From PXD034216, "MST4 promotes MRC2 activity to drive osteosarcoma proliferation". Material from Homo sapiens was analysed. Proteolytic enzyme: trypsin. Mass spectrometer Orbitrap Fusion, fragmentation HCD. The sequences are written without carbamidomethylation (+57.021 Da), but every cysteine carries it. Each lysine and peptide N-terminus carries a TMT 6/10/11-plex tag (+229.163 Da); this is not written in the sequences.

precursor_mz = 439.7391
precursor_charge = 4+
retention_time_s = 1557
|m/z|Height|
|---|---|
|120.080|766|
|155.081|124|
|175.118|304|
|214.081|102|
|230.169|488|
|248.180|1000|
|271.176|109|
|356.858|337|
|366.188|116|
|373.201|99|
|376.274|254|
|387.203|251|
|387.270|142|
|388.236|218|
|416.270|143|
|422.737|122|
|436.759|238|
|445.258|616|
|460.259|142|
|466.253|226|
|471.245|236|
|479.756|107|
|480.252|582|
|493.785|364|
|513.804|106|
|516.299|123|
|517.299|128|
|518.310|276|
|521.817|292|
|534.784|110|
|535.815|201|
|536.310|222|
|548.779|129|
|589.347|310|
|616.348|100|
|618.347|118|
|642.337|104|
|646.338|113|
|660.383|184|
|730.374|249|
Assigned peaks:
480.25  b_6++
230.17  intact tag
589.35  y_5
175.12  y_1
518.31  y_4
387.20  b_4++
471.25  b_6-H2O++
660.38  y_6
387.27  y_3
548.78  b_7++
366.19  b_7+++
271.18  y_2-NH3
Rank 1: REEEVSHAAMVIR (confidence 99%)
Modifications: only the fixed ones; Calculated monoisotopic mass: 1754.9300 Da; Intensity explained: 32%; Bonds covered: 7 of 12; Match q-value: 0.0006; From protein: Unconventional myosin-X (MYO10, Q9HD67); Organism: Homo sapiens; Order taken from the database: R1-E4, V5-S6, V11-I12